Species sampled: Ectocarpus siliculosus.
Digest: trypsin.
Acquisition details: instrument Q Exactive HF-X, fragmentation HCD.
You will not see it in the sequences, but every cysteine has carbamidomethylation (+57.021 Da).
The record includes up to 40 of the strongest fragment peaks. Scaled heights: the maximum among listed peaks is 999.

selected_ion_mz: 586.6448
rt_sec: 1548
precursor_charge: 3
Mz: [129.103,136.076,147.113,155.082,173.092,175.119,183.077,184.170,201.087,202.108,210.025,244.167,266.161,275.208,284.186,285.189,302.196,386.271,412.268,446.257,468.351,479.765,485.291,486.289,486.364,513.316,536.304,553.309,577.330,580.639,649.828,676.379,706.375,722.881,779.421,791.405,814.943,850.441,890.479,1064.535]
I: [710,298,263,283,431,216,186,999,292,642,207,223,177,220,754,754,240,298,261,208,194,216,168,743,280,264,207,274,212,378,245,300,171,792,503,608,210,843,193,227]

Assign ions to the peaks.
y1 147.113
y2 275.208
y3 412.268
y4 513.316
y5 676.379
y6 791.405
y7 890.479
y12++ 722.881
y13++ 779.421
y14++ 814.943
b2 201.087
y1-H2O 129.103
b2-H2O 183.077
b5-H2O 553.309
b8-H2O 850.441
b10-H2O 1064.535
a2 173.092
precursor-H2O+++ 580.639
int(HK) 266.161
immonium Y 136.076

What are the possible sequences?
EAITRPAEVDYTHKK
Conf.: 99%

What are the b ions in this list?
b2.

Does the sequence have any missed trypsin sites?
Total missed: 1 (after K14).